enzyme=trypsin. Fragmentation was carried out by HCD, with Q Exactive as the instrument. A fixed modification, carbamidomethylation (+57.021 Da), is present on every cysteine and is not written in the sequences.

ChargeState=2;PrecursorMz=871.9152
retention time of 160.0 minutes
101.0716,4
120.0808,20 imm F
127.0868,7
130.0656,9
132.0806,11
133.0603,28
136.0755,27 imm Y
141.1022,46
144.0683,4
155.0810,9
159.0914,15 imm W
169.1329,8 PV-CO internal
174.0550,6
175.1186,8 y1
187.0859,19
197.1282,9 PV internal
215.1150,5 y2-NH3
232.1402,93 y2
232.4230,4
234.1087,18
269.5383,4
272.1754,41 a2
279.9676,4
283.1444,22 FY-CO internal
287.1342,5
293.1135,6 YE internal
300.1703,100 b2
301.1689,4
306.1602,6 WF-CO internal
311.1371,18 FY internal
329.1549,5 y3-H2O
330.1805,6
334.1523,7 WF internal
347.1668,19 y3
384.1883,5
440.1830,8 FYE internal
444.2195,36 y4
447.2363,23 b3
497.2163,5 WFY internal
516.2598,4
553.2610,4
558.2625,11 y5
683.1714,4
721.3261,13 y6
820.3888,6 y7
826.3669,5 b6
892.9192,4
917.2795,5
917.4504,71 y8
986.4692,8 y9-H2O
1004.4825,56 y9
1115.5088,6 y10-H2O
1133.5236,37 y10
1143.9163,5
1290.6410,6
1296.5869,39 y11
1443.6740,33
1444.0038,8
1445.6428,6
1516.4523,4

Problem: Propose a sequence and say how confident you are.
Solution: LWFYESPVYNPN[+0.9840]GR (99%)

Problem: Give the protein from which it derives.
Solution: GDSL-like lipase (gdslll, Q4A3V3), residues 150 to 163; it is shared, with other genes numbering 2.